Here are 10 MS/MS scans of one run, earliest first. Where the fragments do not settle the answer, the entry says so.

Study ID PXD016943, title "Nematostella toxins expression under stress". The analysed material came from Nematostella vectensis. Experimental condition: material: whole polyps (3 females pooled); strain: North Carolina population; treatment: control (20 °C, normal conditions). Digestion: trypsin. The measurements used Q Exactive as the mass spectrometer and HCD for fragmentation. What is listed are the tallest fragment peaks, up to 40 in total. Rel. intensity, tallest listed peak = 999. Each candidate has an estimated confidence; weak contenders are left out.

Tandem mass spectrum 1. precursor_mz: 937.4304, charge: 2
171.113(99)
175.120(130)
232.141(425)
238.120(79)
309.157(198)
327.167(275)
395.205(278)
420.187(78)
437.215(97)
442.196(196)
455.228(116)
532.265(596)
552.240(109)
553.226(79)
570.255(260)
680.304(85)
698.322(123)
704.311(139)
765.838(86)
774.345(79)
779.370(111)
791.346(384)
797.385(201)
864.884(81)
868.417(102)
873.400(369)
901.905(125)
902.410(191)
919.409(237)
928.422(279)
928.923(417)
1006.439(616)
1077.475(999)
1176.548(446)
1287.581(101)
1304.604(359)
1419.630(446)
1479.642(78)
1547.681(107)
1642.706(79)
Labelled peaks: 171.11 (VA internal); 175.12 (y1); 232.14 (y2); 309.16 (b4-H2O); 327.17 (b4); 395.21 (y3); 437.22 (b5-H2O); 442.20 (PTQD internal); 455.23 (b5); 532.27 (y4); 552.24 (b6-H2O); 553.23 (b6-NH3); 570.26 (b6); 680.30 (b7-H2O); 704.31 (y6); 765.84 (y14-NH3(2+)); 774.35 (y14(2+)); 779.37 (b8-H2O); 791.35 (y7); 797.39 (b8); 864.88 (y16-NH3(2+)); 868.42 (b9); 873.40 (y16(2+)); 901.91 (y17(2+)); 902.41 (y17(2+) M+1); 919.41 (y8); 928.42 (prec-H2O(2+)); 928.92 (prec-NH3(2+)); 1006.44 (y9); 1077.48 (y10); 1176.55 (y11); 1287.58 (y12-NH3); 1304.60 (y12); 1419.63 (y13); 1479.64 (b15); 1547.68 (y14); 1642.71 (b16)
Call: AGPTQDQVASQSGDHYGR
Confidence: 99%

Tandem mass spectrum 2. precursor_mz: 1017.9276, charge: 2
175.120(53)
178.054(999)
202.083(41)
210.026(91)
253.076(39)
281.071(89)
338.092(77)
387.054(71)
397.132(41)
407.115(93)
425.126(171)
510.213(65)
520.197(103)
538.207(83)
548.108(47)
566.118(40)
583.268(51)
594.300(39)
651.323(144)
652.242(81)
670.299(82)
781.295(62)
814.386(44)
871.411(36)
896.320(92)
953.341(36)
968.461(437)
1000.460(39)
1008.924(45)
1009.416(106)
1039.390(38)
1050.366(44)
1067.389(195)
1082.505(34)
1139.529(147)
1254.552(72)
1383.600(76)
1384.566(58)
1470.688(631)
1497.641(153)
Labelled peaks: 175.12 (y1); 202.08 (GGS internal); 253.08 (a2); 281.07 (b2); 338.09 (b3); 397.13 (a4); 407.12 (b4-H2O); 425.13 (b4); 510.21 (a5); 520.20 (b5-H2O); 538.21 (b5); 594.30 (y5); 651.32 (y6); 781.30 (b7); 814.39 (y7); 871.41 (y8); 896.32 (b8); 953.34 (b9); 968.46 (y9); 1008.92 (prec-H2O(2+)); 1009.42 (prec-NH3(2+)); 1039.39 (a10); 1050.37 (b10-NH3); 1067.39 (b10); 1082.51 (y10); 1139.53 (y11); 1254.55 (y12); 1383.60 (y13); 1497.64 (y14)
Call: C(+39.99)HGSINEDGNPGYGGSQFR
Confidence: 75%

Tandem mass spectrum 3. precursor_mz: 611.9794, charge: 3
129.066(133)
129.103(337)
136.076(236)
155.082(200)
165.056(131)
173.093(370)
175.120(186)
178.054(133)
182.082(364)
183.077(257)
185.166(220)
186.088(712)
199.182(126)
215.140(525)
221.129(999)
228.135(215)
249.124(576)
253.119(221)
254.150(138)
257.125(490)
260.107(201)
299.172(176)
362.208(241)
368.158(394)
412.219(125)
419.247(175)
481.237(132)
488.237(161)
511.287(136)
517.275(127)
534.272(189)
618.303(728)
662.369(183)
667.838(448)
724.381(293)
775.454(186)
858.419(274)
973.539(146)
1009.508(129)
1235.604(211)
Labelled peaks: 173.09 (a2); 175.12 (y1); 183.08 (b2-H2O); 257.13 (AGQ internal); 299.17 (GQL internal); 368.16 (b4-H2O); 419.25 (y3); 517.28 (y8(2+)); 534.27 (y4); 618.30 (y10(2+)); 662.37 (y5); 667.84 (y11(2+)); 724.38 (y12(2+)); 775.45 (y6); 1235.60 (y10)
Call: EAGQLVSDEELKDMIR with an M+1 precursor
Confidence: 99%

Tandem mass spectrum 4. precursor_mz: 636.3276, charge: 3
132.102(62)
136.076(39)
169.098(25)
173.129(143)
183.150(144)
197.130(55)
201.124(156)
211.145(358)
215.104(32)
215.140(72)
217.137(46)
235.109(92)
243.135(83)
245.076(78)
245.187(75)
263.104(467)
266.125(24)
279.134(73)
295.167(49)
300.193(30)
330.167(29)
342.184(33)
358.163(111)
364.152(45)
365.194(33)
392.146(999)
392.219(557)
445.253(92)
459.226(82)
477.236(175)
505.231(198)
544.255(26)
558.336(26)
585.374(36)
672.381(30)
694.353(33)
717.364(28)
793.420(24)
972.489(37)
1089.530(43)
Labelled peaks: 215.10 (b2); 445.25 (y4); 558.34 (y5); 672.38 (y6); 717.36 (b7); 1089.53 (y11)
Call: VDFAGNIVDGGSTNLGVNR with an M+2 precursor
Confidence: 90%

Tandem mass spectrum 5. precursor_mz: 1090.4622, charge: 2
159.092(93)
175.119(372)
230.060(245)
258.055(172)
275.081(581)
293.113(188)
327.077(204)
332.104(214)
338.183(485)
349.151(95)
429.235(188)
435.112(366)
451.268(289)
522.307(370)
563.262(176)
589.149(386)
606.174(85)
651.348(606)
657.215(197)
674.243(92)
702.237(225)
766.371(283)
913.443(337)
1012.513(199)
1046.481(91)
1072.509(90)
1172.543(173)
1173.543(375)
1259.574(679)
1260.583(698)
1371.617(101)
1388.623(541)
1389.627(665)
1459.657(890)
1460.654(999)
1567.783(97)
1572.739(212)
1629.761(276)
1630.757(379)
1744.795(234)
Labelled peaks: 175.12 (y1); 258.06 (b2-NH3); 275.08 (b2); 338.18 (y2); 435.11 (b3); 451.27 (y3); 522.31 (y4); 589.15 (b5-H2O); 651.35 (y5); 702.24 (b6-H2O); 766.37 (y6); 913.44 (y7); 1012.51 (y8); 1172.54 (y9); 1173.54 (y9 M+1); 1259.57 (y10); 1260.58 (y10 M+1); 1388.62 (y11); 1389.63 (y11 M+1); 1459.66 (y12); 1460.65 (y12 M+1); 1572.74 (y13); 1629.76 (y14); 1630.76 (y14 M+1); 1744.80 (y15)
Call: C(+57.02)NC(+57.02)N(+0.98)GLAESC(+57.02)VFDEALYR with an M+1 precursor
Confidence: 50%
Lower-ranked matches: C(+57.02)NC(+57.02)NGLAESC(+57.02)VFDEALYR with an M+2 precursor (prob. 40%)

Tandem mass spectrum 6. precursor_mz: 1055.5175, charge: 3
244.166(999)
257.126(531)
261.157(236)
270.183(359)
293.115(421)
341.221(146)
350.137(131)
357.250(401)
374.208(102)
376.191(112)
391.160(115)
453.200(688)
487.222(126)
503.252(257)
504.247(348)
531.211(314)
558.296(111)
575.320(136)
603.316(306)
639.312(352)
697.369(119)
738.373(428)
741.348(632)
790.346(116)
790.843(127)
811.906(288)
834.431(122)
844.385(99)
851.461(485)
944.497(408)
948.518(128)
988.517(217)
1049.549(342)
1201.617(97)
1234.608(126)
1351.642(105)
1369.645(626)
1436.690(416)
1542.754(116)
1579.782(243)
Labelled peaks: 244.17 (y2); 257.13 (b3); 357.25 (y3); 391.16 (AFGD internal); 811.91 (y15(2+)); 944.50 (b9); 948.52 (y8); 1049.55 (y9); 1234.61 (y11); 1436.69 (y13)
Call: NAAFGDVLRPADEGGASVSDNATYDDVVLPK with an M+1 precursor
Confidence: 90%

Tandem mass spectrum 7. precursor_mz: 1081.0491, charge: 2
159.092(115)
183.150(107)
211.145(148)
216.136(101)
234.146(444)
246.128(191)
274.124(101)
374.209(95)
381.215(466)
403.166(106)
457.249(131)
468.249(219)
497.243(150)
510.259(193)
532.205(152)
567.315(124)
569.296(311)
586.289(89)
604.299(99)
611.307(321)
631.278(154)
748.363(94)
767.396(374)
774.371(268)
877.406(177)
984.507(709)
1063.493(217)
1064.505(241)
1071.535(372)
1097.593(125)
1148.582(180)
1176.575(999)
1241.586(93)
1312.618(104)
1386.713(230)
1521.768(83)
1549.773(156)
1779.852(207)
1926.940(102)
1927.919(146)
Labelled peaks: 159.09 (imm(W)); 183.15 (LP-CO internal); 211.15 (LP internal); 216.14 (y2-H2O); 234.15 (y2); 374.21 (PIY internal); 381.22 (y3); 510.26 (y4); 604.30 (PIYTE internal); 611.31 (y5); 748.36 (b6); 774.37 (y6); 877.41 (b7); 984.51 (y8); 1063.49 (b8); 1064.51 (b8 M+1); 1071.54 (prec-H2O(2+)); 1097.59 (y9); 1148.58 (a9); 1176.58 (b9); 1386.71 (b11); 1549.77 (b12); 1779.85 (b14); 1926.94 (b15)
Call: ERVSFEEWLPIYTEFSK with an M+1 precursor
Confidence: 99%

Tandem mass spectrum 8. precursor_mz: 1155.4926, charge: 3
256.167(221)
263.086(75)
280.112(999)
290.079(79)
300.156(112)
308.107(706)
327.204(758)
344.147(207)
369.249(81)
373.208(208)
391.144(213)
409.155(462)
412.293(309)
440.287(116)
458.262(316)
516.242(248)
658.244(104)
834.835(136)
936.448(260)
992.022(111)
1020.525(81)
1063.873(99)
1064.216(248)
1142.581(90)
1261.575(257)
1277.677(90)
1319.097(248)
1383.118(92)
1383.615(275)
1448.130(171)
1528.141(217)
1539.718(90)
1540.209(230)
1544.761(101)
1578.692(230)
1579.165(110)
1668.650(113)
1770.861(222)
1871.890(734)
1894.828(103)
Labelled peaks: 280.11 (a2); 300.16 (GEL internal); 308.11 (b2); 391.14 (b3-H2O); 409.16 (b3); 658.24 (y4); 834.84 (y12(2+)); 1383.12 (y22(2+)); 1383.62 (y22(2+) M+1); 1668.65 (y12); 1894.83 (y14)
Call: C(+57.02)FTC(+57.02)EEDGELLVDLIYC(+57.02)SKDDEIYC(+57.02)C(+57.02)R with an M+2 precursor
Confidence: 60%

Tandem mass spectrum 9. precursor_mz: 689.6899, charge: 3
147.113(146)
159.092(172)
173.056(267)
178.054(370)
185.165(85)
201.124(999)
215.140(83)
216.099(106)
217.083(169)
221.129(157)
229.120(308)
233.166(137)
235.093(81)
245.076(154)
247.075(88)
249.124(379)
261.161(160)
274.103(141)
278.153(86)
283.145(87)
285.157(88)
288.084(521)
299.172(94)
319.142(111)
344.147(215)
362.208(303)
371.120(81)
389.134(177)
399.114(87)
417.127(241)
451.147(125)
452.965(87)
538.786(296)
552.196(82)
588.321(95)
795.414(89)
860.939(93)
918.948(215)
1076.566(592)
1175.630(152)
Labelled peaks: 147.11 (y1); 173.06 (b2); 288.08 (b3); 362.21 (ITF internal); 389.13 (a4); 399.11 (b4-H2O); 417.13 (b4); 538.79 (y9(2+)); 588.32 (y10(2+)); 1076.57 (y9); 1175.63 (y10)
Call: DGDEITFIVPDDVKDLFK with an M+1 precursor
Confidence: 90%

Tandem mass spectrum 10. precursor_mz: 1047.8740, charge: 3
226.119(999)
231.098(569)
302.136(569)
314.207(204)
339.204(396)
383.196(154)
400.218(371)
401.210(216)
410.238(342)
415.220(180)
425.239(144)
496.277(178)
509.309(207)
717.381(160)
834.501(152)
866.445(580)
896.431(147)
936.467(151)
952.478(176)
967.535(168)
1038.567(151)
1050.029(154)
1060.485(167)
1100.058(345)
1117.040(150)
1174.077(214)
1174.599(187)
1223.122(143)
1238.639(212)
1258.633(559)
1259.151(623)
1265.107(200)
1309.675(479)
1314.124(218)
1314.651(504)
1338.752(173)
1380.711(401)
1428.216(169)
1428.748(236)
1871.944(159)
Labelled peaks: 302.14 (TEA internal); 314.21 (b3); 415.22 (LTEA internal); 425.24 (b4-H2O); 496.28 (b5-H2O); 717.38 (y6); 967.54 (y8); 1038.57 (y9); 1050.03 (y19(2+)); 1238.64 (y11); 1265.11 (y23(2+)); 1309.68 (y12); 1314.65 (y24(2+)); 1380.71 (y13)
Call: VLTEAVDDVTN(+0.98)IDDFLAAAEAHILEDVNK
Confidence: 45%
Lower-ranked matches: VLTEAVDDVTNIDDFLAAAEAHILEDVNK with an M+1 precursor (prob. 45%)